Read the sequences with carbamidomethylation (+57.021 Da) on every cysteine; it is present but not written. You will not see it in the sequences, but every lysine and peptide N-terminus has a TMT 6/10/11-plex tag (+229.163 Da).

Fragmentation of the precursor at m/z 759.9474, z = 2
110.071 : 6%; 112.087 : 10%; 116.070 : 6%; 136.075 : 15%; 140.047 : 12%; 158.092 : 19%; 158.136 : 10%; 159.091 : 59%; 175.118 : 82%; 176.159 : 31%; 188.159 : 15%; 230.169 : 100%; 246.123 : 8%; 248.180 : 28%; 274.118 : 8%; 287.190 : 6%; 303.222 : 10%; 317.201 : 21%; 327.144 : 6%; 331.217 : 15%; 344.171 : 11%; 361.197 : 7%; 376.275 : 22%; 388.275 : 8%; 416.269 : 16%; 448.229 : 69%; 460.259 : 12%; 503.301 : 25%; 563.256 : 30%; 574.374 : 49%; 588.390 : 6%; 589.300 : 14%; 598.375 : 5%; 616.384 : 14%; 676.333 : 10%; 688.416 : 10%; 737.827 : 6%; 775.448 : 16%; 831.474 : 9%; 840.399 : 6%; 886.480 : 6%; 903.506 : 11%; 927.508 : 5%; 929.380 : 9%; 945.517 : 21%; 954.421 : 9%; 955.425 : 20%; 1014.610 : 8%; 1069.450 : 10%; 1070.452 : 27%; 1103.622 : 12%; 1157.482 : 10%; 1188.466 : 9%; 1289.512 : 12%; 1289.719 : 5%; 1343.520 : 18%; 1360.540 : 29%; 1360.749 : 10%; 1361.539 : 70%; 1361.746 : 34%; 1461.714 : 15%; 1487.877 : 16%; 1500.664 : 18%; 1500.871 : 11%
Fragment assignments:
- 376.275: y1 +K
- 574.374: y3 +PT
- 688.416: y4 +N
- 775.448: y5 +S
- 903.506: y6 +Q
- 1103.622: y8 +SI
- 317.201: b1 +S
- 416.269: b2 +V
- 503.301: b3 +S
- 616.384: b4 +I
- 831.474: b6 +QS
- 945.517: b7 +N
- 886.480: y6-NH3
- 598.375: b4-H2O
- 927.508: b7-H2O
- 388.275: a2
- 588.390: a4
- 230.169: whole tag
First choice: SVSIQSNPTK
Confidence in the match: very high, 99%
Mods: only the fixed ones
Molecular formula: C60[13C]8H117N15[15N]2O21
Precursor error: -1.1 ppm
Backbone bonds with an ion: 8 of 9
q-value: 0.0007
Protein's organism: Nematostella vectensis
Neutral mass: 1517.880 Da

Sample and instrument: The sample analysed here came from Nematostella vectensis. Sample conditions: material: decellularized mesoglea (extracellular matrix). Protein digestion was performed with trypsin. The measurements were made on Q Exactive.